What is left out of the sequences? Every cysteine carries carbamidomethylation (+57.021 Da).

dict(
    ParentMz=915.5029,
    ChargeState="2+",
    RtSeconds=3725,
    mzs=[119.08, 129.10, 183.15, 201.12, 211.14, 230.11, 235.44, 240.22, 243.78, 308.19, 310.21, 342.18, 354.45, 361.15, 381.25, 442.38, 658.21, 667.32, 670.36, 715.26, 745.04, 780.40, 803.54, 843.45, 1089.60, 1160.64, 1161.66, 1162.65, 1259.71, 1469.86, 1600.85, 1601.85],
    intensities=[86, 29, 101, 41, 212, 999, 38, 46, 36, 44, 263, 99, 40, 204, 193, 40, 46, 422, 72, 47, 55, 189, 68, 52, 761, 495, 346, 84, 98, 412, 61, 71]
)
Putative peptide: TQMPLVAPVILPEMYK - strong
Modifications: none
Molecular formula: C85H140N18O22S2
Cleavages seen: 7 of 15
From protein: Importin-9 (IPO9, Q96P70)
Organism: Homo sapiens
Stretches of unproven order: T1-Q2, P4-L5, P8-I10, P12-K16
Matched peaks:
129.10,y(1)-H2O
183.15,int(PL-CO)
211.14,int(PL)
230.11,b(2)
310.21,int(PLV)
342.18,int(MPL)
361.15,b(3)
381.25,int(PLVA)
667.32,y(5)
670.36,b(6)
780.40,y(6)
1089.60,y(9)
1160.64,y(10)
1259.71,y(11)
1469.86,y(13)

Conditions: The analysed material came from Homo sapiens. Precursor fragmentation: HCD.